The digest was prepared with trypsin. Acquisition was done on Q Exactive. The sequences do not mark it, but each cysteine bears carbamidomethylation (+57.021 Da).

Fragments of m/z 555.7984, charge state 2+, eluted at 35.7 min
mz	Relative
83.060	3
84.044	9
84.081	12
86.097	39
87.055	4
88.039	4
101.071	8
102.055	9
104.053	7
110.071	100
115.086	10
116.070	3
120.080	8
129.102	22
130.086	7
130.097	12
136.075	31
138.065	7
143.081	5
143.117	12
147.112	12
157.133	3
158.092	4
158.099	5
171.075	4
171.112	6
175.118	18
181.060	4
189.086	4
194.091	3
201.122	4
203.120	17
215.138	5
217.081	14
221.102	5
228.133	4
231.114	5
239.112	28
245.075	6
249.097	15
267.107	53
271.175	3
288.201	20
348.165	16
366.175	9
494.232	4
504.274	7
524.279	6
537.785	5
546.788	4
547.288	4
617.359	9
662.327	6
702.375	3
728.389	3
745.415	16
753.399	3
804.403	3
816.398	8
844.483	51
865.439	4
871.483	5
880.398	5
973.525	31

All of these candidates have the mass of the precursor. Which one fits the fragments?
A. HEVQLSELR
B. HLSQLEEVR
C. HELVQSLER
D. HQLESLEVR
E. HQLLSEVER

Candidate A: HEVQLSELR. Matching the b and y ions to the spectrum gives 10 for A, 2 for B, 5 for C, 2 for D and 2 for E.

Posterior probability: 99%
Interpreted peaks:
110.07 → immonium H
267.11 → b2
844.48 → y7
86.10 → immonium L/I
973.53 → y8
239.11 → a2
288.20 → y2
175.12 → y1
745.42 → y6
348.17 → b3-H2O
249.10 → b2-H2O
217.08 → int(SE)
617.36 → y5
84.04 → immonium E-H2O
102.06 → immonium E
366.18 → b3
101.07 → immonium Q
504.27 → y4
547.29 → parent-NH3 2+
546.79 → parent-H2O 2+
189.09 → int(SE-CO)
228.13 → int(VQ)
494.23 → b4
158.09 → y1-NH3
201.12 → int(LS)
271.18 → y2-NH3
728.39 → y6-NH3